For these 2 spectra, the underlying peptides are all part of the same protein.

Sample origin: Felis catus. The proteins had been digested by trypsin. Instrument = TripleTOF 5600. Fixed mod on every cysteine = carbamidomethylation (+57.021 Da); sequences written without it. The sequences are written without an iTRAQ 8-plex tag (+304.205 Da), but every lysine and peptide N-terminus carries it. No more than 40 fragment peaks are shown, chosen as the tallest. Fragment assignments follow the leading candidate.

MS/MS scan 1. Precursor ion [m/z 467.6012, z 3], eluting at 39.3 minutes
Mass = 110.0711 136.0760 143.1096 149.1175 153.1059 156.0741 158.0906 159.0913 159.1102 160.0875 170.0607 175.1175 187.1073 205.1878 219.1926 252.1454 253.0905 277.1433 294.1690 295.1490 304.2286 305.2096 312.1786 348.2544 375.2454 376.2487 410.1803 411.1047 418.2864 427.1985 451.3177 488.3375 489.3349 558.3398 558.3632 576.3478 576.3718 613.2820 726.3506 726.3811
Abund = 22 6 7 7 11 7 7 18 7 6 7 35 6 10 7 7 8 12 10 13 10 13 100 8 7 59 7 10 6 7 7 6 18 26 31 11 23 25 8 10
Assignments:
y1 +R 175.12
y2 +H 312.18
y3 +D 427.20
y4 +W 613.28
y5 +I 726.38
b1 +A 376.25
b2 +L 489.33
b3 +S 576.37
y1-NH3 158.09
y2-H2O 294.17
y2-NH3 295.15
y3-NH3 410.18
b3-H2O 558.36
a1 348.25
internal-SV 187.11
immonium H 110.07
immonium W 159.09
Best hit: ALSVIWDHR, 99%

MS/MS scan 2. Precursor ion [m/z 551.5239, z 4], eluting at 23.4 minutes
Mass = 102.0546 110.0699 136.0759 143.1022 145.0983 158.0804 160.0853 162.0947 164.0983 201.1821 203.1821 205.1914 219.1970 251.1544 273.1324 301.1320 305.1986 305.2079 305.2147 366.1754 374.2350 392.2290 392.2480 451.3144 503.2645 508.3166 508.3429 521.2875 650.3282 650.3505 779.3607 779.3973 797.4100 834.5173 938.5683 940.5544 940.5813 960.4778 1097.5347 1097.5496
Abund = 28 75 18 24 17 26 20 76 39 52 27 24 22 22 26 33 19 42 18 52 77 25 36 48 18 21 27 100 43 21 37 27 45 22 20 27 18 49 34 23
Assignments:
y1 +K 451.31
y2 +G 508.34
y4 +CE 797.41
y5 +Y 960.48
y6 +H 1097.53
b1 +S 392.25
b2 +E 521.29
b3 +E 650.33
b4 +E 779.36
y4-H2O 779.40
internal-DIH 366.18
immonium E 102.05
immonium H 110.07
immonium Y 136.08
whole tag 305.21
Best hit: SEEEVDIHYCEGK, 99%

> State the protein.
von Willebrand factor (VWF, A0ABI7ZWC1).